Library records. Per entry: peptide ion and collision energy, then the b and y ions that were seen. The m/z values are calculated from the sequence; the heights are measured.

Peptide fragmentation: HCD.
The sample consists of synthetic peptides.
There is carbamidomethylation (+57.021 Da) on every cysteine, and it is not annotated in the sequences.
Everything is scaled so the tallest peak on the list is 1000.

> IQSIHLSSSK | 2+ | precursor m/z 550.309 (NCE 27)
147.113: 44 <y1+>
234.145: 33 <y2+>
242.150: 466 <b2+>
321.177: 42 <y3+>
329.182: 119 <b3+>
329.680: 18 <y6++>
386.222: 6 <y7++>
408.209: 117 <y4+>
429.738: 97 <y8++>
442.266: 14 <b4+>
477.256: 4 <b9++>
493.767: 340 <y9++>
521.293: 110 <y5+>
579.325: 61 <b5+>
658.352: 248 <y6+>
692.409: 46 <b6+>
771.436: 104 <y7+>
779.441: 20 <b7+>
858.468: 1000 <y8+>
866.473: 12 <b8+>
953.505: 16 <b9+>
986.527: 89 <y9+>

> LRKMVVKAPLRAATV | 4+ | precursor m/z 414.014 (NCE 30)
118.086: 643 <y1+>
219.134: 118 <y2+>
265.168: 50 <b4++>
309.531: 44 <y9+++>
309.537: 44 <b8+++>
314.702: 81 <b5++>
364.236: 143 <b6++>
428.283: 459 <b7++>
431.616: 155 <b11+++>
455.295: 297 <b12+++>
463.793: 809 <y9++>
463.802: 809 <b8++>
478.975: 888 <b13+++>
512.328: 63 <b9++>
512.657: 1000 <b14+++>
513.327: 531 <y10++>
517.309: 66 <y5+>
529.328: 117 <b4+>
628.396: 322 <b5+>
717.958: 412 <b13++>
727.465: 513 <b6+>
855.560: 95 <b7+>

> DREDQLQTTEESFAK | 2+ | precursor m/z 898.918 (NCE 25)
147.113: 274 <y1+>
218.150: 201 <y2+>
272.135: 38 <b2+>
365.218: 151 <y3+>
401.178: 59 <b3+>
452.250: 266 <y4+>
516.205: 408 <b4+>
581.293: 170 <y5+>
644.263: 59 <b5+>
673.297: 61 <b11++>
710.336: 90 <y6+>
716.813: 67 <b12++>
757.348: 119 <b6+>
811.383: 71 <y7+>
825.866: 89 <b14++>
841.405: 1000 <y14++>
885.406: 193 <b7+>
912.431: 145 <y8+>
986.454: 137 <b8+>
1040.490: 40 <y9+>
1087.501: 57 <b9+>
1216.544: 183 <b10+>
1281.632: 242 <y11+>
1345.587: 221 <b11+>
1432.619: 133 <b12+>
1579.687: 193 <b13+>
1650.724: 300 <b14+>

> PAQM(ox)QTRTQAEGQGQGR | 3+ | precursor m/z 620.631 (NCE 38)
169.097: 701 <b2+>
175.119: 137 <y1+>
297.156: 402 <b3+>
417.220: 348 <y4+>
545.279: 71 <y5+>
594.297: 360 <y11++>
602.300: 836 <y6+>
644.821: 517 <y12++>
708.851: 761 <y13++>
722.336: 74 <b13++>
731.343: 330 <y7+>
782.368: 503 <y14++>
802.380: 415 <y8+>
829.398: 81 <b7+>
846.398: 515 <y15++>
881.916: 1000 <y16++>
930.439: 139 <y9+>
930.446: 139 <b8+>
1031.486: 166 <y10+>

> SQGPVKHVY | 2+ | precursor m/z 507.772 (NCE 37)
182.081: 661 <y1+>
216.098: 1000 <b2+>
273.119: 272 <b3+>
281.150: 250 <y2+>
371.716: 105 <y6++>
400.227: 263 <y7++>
418.208: 801 <y3+>
469.241: 95 <b5+>
546.303: 275 <y4+>
734.394: 148 <b7+>
742.425: 203 <y6+>
799.446: 551 <y7+>